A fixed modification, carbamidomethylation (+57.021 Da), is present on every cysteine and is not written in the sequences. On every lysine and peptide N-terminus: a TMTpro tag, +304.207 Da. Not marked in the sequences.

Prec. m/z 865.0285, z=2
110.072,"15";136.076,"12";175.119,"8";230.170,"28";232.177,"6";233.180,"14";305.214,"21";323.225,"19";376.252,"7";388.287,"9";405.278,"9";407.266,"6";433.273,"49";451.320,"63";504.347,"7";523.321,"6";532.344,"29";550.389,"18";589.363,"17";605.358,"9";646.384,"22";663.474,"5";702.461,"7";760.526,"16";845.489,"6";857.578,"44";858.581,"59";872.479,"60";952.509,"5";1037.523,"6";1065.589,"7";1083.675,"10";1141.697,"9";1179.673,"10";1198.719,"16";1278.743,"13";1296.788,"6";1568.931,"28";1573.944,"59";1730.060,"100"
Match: QVGGPEPPLVK
Confidence: 0.99
Mods: only the fixed ones | Formula: C67[13C]14H135N15[15N]4O21 | Calculated mass: 1728.0431 Da | Precursor error: -0.4 ppm | Intensity explained: 49% | Cleavages seen: 9 of 10 | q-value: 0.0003 | Order not shown by the fragments: P5-E6
Annotation: 451.320: y1 | 872.479: b6 | 433.273: b1 | 857.578: y5 | 532.344: b2 | 646.384: b4 | 305.214: tag ion | 550.389: y2 | 589.363: b3 | 760.526: y4 | 1278.743: b10 | 1179.673: b9 | 1083.675: y7 | 405.278: a1 | 504.347: a2 | 1296.788: y10 | 407.266: int PPLV | 952.509: b7-NH3 | 663.474: y3

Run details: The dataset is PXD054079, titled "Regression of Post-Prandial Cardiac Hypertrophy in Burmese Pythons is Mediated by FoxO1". Sample source (organism): Python bivittatus. Recorded for this sample: material: heart ventricle tissue; mixed: pooled feeding timepoints (TMT multiplex). The proteins were cleaved with trypsin. Data were collected on Q Exactive HF-X. These are deconvoluted peaks, so an ion of higher charge, the precursor included, can appear at its 1+ m/z.